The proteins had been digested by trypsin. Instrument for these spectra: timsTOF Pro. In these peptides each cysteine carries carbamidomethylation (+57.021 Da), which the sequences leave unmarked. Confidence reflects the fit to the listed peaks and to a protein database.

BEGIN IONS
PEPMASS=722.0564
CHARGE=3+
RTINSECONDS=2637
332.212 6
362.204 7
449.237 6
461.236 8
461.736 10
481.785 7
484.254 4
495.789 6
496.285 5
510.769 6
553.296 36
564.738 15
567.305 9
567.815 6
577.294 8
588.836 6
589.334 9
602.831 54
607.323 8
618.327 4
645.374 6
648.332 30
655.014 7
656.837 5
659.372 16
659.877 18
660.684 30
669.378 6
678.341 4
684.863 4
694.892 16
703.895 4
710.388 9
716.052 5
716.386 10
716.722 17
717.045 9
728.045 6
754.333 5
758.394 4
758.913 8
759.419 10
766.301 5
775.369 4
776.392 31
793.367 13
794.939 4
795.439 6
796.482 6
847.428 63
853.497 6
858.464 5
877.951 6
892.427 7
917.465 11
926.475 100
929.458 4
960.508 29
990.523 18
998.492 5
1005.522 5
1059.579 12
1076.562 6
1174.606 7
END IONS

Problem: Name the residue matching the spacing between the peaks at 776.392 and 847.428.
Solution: Gap: 71.036 | Match: alanine (A) | Residue mass: 71.037

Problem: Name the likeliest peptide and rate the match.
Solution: AIKPCILGHDVIAQAQSGTGK
Probability correct: 0.99
Close rivals: none found

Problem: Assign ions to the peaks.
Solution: [(362.204, "y4"), (449.237, "y5"), (553.296, "b10(2+)"), (577.294, "y6"), (602.831, "b11(2+)"), (648.332, "y7"), (659.372, "b12(2+)"), (659.877, "b12(2+) M+1"), (660.684, "y19(3+)"), (678.341, "internal PCILGH"), (694.892, "b13(2+)"), (716.052, "precursor-H2O(3+)"), (716.386, "precursor-NH3(3+)"), (716.722, "precursor-NH3(3+) M+1"), (758.913, "b14(2+)"), (759.419, "b14(2+) M+1"), (776.392, "y8"), (796.482, "b7"), (847.428, "y9"), (853.497, "b8"), (858.464, "b16(2+)"), (877.951, "y17(2+)"), (917.465, "y18-H2O(2+)"), (926.475, "y18(2+)"), (960.508, "y10"), (990.523, "y19(2+)"), (1059.579, "y11"), (1174.606, "y12")]